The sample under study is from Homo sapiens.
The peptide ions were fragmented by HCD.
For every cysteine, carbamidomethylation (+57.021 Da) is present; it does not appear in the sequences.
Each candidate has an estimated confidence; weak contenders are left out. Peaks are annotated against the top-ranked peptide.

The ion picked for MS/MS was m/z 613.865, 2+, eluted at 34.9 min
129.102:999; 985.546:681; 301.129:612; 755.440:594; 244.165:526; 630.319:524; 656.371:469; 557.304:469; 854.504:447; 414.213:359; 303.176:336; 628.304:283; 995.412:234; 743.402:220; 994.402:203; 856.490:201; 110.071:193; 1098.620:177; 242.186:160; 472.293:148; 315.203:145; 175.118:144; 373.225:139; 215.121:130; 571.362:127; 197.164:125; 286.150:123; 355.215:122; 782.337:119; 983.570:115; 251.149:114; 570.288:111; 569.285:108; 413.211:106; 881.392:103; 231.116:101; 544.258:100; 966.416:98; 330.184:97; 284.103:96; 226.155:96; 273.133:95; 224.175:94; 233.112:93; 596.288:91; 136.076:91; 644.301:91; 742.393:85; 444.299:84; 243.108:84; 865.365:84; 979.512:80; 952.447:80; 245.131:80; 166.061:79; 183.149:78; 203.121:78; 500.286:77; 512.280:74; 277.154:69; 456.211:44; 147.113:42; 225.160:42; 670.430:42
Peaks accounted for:
- 147.11: y1 +K
- 244.17: y2 +P
- 315.20: y3 +A
- 500.29: y5 +GQ
- 557.30: y6 +G
- 656.37: y7 +V
- 755.44: y8 +V
- 854.50: y9 +V
- 985.55: y10 +M
- 242.19: b2 +KL
- 373.23: b3 +M
- 472.29: b4 +V
- 571.36: b5 +V
- 670.43: b6 +V
- 983.57: b10
- 129.10: y1-H2O
- 226.16: y2-H2O
- 224.18: b2-H2O
- 225.16: b2-NH3
- 355.22: b3-H2O
- 444.30: a4
- 243.11: internal GGQ
- 330.18: internal MVV
Potential peptides:
1) KLMVVVGGQAPK, 99%
Modifications: none; Theoretical neutral mass: 1225.7217 Da; Cleavages seen: 9 of 11; From protein: Kelch-like protein 2 (KLHL2, O95198); Residues: 307-318; Observed mass: 1225.715 Da